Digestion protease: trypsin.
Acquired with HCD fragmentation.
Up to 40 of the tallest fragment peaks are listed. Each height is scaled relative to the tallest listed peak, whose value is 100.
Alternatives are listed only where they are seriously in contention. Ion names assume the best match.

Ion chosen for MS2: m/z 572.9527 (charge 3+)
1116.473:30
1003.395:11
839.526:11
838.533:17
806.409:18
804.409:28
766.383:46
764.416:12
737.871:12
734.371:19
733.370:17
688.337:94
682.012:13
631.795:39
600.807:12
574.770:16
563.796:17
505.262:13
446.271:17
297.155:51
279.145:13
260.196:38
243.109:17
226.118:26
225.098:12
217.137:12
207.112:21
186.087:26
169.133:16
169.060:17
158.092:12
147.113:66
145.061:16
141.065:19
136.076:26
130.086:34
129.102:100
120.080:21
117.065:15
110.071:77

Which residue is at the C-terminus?
The residue is lysine (K).

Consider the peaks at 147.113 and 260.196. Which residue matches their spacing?
Subtraction gives 113.083, which matches the residue mass of leucine or isoleucine (L/I) (113.084).

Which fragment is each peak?
y1 at 147.113, y2 at 260.196, y9++ at 574.770, y10++ at 631.795, y11++ at 688.337, y12++ at 737.871, y13++ at 766.383, b2 at 186.087, b3 at 243.109, y1-H2O at 129.102, y1-NH3 at 130.086, b2-NH3 at 169.060, b3-H2O at 225.098, a2 at 158.092

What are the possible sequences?
ANGVLNTEDREEEIK 99%